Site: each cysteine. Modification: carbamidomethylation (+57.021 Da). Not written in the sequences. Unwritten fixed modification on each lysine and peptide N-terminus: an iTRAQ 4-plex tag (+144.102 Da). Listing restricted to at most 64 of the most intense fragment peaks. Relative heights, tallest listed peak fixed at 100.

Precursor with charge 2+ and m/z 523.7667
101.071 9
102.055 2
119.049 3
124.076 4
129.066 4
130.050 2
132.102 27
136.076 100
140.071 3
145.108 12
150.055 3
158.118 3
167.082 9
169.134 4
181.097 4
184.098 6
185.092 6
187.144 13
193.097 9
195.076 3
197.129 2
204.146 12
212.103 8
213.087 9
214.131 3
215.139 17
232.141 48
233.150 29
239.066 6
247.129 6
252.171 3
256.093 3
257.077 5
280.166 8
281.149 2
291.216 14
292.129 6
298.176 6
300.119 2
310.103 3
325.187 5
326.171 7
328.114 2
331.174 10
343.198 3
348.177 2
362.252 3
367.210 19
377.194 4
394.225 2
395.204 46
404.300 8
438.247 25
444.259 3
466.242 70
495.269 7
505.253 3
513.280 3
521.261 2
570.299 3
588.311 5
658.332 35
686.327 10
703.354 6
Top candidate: SYAGYQTL, probability 0.99
Modified residues: only the fixed ones
Elemental formula: C45[13C]3H71N10[15N]O15
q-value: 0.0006
Source protein: Isoform LAMP-2B of Lysosome-associated membrane glycoprotein 2 (LAMP2, P13473-2)
Position in protein: 403-410
Measured neutral mass: 1045.519 Da
Annotation:
132.102: y1
233.150: y2
232.141: b1
395.204: b2
466.242: b3
686.327: b5
215.139: y2-18
343.198: y3-18
377.194: b2-18
505.253: b4-18
204.146: a1
367.210: a2
438.247: a3
658.332: a5
129.066: internal AG
292.129: internal YQ
101.071: imm. Q
136.076: imm. Y
145.108: whole tag

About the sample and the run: The sample originates from Homo sapiens. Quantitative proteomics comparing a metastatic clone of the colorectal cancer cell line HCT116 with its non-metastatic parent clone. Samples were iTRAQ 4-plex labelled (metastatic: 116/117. Conditions of this sample: strain: HCT116; material: cells; health: colorectal cancer; itraq mix: metastatic clone (116, 117) vs non-metastatic parent clone (114, 115). The sample was digested using trypsin. Acquired on LTQ Orbitrap Velos.